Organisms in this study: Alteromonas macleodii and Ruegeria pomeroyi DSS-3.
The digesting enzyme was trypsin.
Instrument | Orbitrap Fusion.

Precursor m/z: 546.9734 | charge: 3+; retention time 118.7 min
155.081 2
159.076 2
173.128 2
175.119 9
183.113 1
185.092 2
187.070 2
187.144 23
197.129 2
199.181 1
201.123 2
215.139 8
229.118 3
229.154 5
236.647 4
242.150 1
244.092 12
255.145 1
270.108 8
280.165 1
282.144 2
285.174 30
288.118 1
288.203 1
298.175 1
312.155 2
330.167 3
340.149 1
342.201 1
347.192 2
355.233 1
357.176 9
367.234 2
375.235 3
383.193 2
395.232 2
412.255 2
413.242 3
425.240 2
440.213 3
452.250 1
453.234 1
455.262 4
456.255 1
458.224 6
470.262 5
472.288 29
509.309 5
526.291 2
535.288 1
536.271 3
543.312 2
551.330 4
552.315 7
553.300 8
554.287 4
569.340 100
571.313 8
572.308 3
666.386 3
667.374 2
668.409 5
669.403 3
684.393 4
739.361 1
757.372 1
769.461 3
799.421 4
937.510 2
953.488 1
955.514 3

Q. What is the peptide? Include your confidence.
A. TLDQLIDATVPPSIR (0.99)

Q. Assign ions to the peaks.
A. y5 569.340, y5++ 285.174, y4 472.288, a2 187.144, int. DQ 244.092, y1 175.119, int. LDQ 357.176, int. DAT-H2O 270.108, b5 571.313, b2 215.139, b5-H2O 553.300, y5-NH3 552.315, b4 458.224, int. LDQL 470.262, y6 668.409, y4-NH3 455.262, b6 684.393, y4++ 236.647, y5-H2O 551.330, b7 799.421, b5-NH3 554.287, y3 375.235, int. LD 229.118, int. LIDA 413.242, b3 330.167, b4-H2O 440.213, b6-H2O 666.386, y7 769.461, y9 955.514, y9-H2O 937.510, b2-H2O 197.129, int. TV-CO 173.128, b3-H2O 312.155, int. TV 201.123, a5 543.312, int. PPS 282.144, int. DA-CO 159.076, y10-NH3++ 526.291, int. PS 185.092, int. DA 187.070, int. QL 242.150, b9-H2O 953.488, int. LID 342.201, int. DAT 288.118, int. TVP 298.175, int. TVP-H2O 280.165, int. QLI 355.233, int. TV-H2O 183.113, y2 288.203

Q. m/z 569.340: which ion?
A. The peak at m/z 569.340 comes from y5, that is, the last 5 residues (PPSIR), charge 1+.

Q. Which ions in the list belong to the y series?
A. y1, y2, y3, y4, y5, y6, y7 and y9.